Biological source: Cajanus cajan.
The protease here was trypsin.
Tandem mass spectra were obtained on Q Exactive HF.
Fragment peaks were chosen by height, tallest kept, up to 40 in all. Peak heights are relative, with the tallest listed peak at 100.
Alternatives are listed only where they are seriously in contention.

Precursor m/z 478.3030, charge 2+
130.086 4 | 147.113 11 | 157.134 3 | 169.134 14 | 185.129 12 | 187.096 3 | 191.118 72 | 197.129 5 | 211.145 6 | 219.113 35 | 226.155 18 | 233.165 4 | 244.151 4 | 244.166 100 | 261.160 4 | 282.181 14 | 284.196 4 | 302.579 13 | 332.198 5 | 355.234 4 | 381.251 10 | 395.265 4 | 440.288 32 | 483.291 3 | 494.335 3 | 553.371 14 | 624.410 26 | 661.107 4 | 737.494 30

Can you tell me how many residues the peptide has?
The peptide is 9 residues long.

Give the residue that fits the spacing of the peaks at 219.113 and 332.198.
It works out to 113.085, which fits leucine or isoleucine (L/I) (residue mass 113.084).

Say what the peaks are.
147.113 (y1) | 244.166 (y2) | 440.288 (y4) | 553.371 (y5) | 624.410 (y6) | 737.494 (y7) | 219.113 (b2) | 332.198 (b3) | 130.086 (y1-NH3) | 226.155 (y2-H2O) | 191.118 (a2) | 157.134 (int LA-CO) | 169.134 (int PV-CO) | 185.129 (int LA) | 197.129 (int PV) | 211.145 (int LP) | 233.165 (int FL-CO) | 261.160 (int FL) | 282.181 (int ALP) | 381.251 (int ALPV) | 395.265 (int LALP)

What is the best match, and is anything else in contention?
AFLALPVPK
Certainty: near certain, 99%

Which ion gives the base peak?
The peak at m/z 244.166 comes from y2, that is, the last 2 residues (PK), charge 1+.

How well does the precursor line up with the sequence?
Theoretical m/z = 478.3024, thus error = +1.3 ppm.